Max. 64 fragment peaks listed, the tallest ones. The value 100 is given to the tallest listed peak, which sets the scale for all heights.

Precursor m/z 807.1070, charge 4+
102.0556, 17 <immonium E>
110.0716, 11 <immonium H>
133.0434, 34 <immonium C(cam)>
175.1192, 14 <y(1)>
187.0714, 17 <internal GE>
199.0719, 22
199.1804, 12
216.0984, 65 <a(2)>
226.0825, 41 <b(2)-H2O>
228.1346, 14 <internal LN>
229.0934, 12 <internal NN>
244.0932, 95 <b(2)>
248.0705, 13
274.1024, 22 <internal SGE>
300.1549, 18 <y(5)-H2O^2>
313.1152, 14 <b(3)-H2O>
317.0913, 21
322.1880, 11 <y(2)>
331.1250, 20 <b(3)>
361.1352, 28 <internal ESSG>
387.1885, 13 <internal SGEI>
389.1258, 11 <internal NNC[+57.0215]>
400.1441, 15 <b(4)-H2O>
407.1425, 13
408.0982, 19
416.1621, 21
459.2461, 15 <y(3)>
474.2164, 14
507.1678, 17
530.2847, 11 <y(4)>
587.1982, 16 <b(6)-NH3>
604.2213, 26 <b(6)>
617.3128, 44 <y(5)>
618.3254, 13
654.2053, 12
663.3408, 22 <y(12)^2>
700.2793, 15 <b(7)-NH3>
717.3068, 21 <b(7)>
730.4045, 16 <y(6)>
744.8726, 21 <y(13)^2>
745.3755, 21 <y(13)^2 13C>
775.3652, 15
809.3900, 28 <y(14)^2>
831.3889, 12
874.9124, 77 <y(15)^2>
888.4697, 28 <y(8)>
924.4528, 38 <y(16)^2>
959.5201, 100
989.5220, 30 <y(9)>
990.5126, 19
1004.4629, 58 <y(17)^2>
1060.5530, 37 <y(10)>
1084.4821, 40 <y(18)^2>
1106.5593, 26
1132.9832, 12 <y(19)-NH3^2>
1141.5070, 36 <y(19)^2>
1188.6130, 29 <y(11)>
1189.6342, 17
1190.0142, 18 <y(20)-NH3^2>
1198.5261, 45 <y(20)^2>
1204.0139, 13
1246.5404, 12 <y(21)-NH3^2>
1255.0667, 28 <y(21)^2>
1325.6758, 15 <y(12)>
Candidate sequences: {"NESSGEILNNC[+57.0215]C[+57.0215]VMEYHQATGTLSAHFR": 0.99}
Modifications: carbamidomethylation on C11 and carbamidomethylation on C12
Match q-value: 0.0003
Neutral mass: 3224.399 Da

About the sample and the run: Conditions of this sample: organism: Gallus gallus; fraction: high-pH fraction 7. Cleaved with trypsin. Fragmentation by HCD; spectra measured on Q Exactive.